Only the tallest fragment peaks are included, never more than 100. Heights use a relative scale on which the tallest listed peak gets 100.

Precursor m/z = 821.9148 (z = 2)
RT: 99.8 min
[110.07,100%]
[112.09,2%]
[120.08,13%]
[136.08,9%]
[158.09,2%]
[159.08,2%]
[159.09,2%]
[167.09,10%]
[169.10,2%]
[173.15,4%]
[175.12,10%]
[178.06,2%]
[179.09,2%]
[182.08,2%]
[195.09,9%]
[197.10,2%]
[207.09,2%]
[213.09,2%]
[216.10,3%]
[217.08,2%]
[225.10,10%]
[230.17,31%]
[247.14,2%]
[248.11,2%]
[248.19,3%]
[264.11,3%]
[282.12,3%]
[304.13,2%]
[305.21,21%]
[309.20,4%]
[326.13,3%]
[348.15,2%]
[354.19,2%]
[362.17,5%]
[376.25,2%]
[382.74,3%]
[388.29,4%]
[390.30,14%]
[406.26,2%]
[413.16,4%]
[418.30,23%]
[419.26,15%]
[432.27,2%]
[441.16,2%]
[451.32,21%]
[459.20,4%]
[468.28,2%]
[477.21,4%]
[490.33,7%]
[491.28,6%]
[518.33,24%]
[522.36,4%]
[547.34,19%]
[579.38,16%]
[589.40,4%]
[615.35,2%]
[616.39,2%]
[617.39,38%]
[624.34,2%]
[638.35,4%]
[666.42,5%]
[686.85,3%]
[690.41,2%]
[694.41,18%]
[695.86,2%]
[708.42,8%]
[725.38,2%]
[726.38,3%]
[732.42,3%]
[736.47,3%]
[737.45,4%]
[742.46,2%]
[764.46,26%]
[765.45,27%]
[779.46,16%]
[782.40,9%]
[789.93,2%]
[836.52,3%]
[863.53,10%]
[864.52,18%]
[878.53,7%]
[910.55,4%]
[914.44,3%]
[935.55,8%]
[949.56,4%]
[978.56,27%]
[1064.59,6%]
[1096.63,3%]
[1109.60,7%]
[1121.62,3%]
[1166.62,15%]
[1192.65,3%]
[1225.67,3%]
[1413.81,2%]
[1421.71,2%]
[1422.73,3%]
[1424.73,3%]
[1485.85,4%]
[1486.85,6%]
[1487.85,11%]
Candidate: [TMTpro]-NVVFVDMGHSAY
ID confidence: almost certain, 99%
Mass error: +0.3 ppm | Matched intensity: 44% | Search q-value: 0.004 | Protein match: Heat shock 70 kDa protein 4 (HSPA4, P34932) | Protein's organism: Homo sapiens | Stretches of unproven order: H9-S10
Peak assignments: y1 +Y at 182.08, y4 +HSA at 477.21, b1 +[TMTpro]-N at 419.26, b2 +V at 518.33, b3 +V at 617.39, b4 +F at 764.46, b5 +V at 863.53, b6 +D at 978.56, b7 +M at 1109.60, b8 +G at 1166.62, b10^2 +HS at 695.86, y4-18 at 459.20, b10-18^2 at 686.85, a2 at 490.33, a3 at 589.40, a4 at 736.47, internal-GHS-18 at 264.11, internal-GHS at 282.12, internal-MGH at 326.13, internal-FVD at 362.17, internal-MGHS at 413.16, internal-DMGH at 441.16, imm. H at 110.07, imm. F at 120.08, imm. Y at 136.08, tag ion at 305.21

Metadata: Source species: Homo sapiens. Digested with trypsin. MS/MS on Orbitrap Exploris 480, fragmentation by HCD.